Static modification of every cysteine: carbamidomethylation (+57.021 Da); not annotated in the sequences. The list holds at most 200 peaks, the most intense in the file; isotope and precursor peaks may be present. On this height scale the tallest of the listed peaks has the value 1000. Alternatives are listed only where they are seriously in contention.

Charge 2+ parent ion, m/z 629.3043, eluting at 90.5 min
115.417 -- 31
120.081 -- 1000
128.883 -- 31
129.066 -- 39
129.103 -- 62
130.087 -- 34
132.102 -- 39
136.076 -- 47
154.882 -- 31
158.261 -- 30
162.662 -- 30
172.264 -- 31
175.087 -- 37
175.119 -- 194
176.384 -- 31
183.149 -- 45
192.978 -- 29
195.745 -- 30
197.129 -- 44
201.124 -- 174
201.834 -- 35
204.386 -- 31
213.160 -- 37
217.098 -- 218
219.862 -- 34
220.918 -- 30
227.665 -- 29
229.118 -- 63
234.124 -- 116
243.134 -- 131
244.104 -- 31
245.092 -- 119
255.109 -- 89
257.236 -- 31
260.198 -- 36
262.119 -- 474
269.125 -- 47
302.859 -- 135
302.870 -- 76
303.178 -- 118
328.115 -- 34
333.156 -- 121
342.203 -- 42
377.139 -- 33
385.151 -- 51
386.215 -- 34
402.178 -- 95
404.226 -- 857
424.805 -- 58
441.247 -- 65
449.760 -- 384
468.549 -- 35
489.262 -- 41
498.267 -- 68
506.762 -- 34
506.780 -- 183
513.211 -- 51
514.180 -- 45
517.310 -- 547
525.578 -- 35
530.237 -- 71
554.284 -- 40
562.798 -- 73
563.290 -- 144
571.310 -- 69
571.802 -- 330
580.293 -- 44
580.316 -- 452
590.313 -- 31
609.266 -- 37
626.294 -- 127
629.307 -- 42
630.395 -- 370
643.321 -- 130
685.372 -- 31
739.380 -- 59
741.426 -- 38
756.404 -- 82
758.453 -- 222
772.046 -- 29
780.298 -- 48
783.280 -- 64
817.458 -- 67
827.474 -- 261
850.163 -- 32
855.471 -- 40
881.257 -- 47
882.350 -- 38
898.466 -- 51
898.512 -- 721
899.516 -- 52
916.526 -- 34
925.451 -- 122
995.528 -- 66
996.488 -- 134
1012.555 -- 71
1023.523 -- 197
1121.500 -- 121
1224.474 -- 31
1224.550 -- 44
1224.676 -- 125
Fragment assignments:
120.081 → imm. F
175.119 → y1
234.124 → a2
245.092 → b2-NH3
262.119 → b2
303.178 → y2
333.156 → b3
386.215 → y3-H2O
402.178 → b4-H3PO4
404.226 → y3
449.760 → y8-H3PO4^2
506.780 → y9-H3PO4^2
517.310 → y4
530.237 → b5-H3PO4
580.316 → precursor-H3PO4^2
629.307 → precursor^2
643.321 → b6-H3PO4
741.426 → y6-NH3
756.404 → b7-H3PO4
758.453 → y6
827.474 → y7-H3PO4
898.512 → y8-H3PO4
899.516 → y8-H3PO4+i
925.451 → y7
996.488 → y8
1012.555 → y9-H3PO4
Sequence: FNAS(ph)QLITQR (firm)
Mods: phosphorylation on S4 | Elemental formula: C51H85N16O19P | Calculated monoisotopic mass: 1256.5915 Da | Error: +2.1 ppm | Matched intensity: 58% | Cleavages seen: 7 of 9 | Protein: Prohibitin-2 (PHB2, Q99623) | Order not fixed by the main ion series: F1-N2, Q5-L6

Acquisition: Species of origin: Homo sapiens. Sample conditions: material: brain tissue, entorhinal cortex; clinical group: Alzheimer's disease (Braak stage III-IV); extract: Fe(III)-IMAC phosphopeptide enrichment. Digest: trypsin. Which instrument and fragmentation? Q Exactive HF and HCD.